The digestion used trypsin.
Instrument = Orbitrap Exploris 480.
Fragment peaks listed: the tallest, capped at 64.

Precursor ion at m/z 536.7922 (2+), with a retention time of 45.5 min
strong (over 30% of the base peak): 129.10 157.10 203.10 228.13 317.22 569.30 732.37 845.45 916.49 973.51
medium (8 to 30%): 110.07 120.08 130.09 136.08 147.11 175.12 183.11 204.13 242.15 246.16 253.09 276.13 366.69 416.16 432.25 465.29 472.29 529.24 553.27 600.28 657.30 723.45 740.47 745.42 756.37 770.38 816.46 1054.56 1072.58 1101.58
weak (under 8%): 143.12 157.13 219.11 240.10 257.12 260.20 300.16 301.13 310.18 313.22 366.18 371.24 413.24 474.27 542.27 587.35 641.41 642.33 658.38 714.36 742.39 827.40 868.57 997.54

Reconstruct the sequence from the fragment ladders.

With a charge of 2+, the precursor at m/z 536.7922 amounts to 1071.570 Da as a neutral molecule.

y-ion ladder, read starting at the C-terminus, from H2O plus a proton (19.018):
y1 147.11: +128.09 = K
y2 204.13: +57.02 = G
y3 317.22: +113.09 = L/I
y4 432.25: +115.03 = D
y5 569.30: +137.05 = H
y6 732.37: +163.07 = Y
y7 845.45: +113.08 = L/I
y8 916.49: +71.04 = A
y9 973.51: +57.02 = G
What remains between the final y ion and the whole peptide (MH+)? 99.07 = V

b series, reading in from the N-terminus, initial value a proton (1.007):
b 157.10: +156.09 = a gap that may be R, or G + V (this step gives no order)
b 228.13: +71.03 = A
b 756.37: +528.24 = a stretch that the mass alone does not identify
Final b -> MH+ less water: 298.20 = a stretch that the mass alone does not identify

The sequence assigned to this spectrum is VGALYHDIGK, and its computed mass is 1071.571 Da. The steps do not tell L from I, so the letters chosen there are not shown by the ladders.

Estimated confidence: 0.99
Fragment ions: imm. H (110.07), a2+ (129.10), y1-NH3+ (130.09), imm. Y (136.08), y1+ (147.11), b2+ (157.10), y2+ (204.13), b3+ (228.13), int GAL (242.15), int HD (253.09), int YH (301.13), y3+ (317.22), int HDI (366.18), y6++ (366.69), int YHD (416.16), y4+ (432.25), int LYHD (529.24), y5+ (569.30), y6-H2O+ (714.36), y6+ (732.37), b7+ (756.37), y7+ (845.45), y8+ (916.49), y9+ (973.51), p+ (1072.58)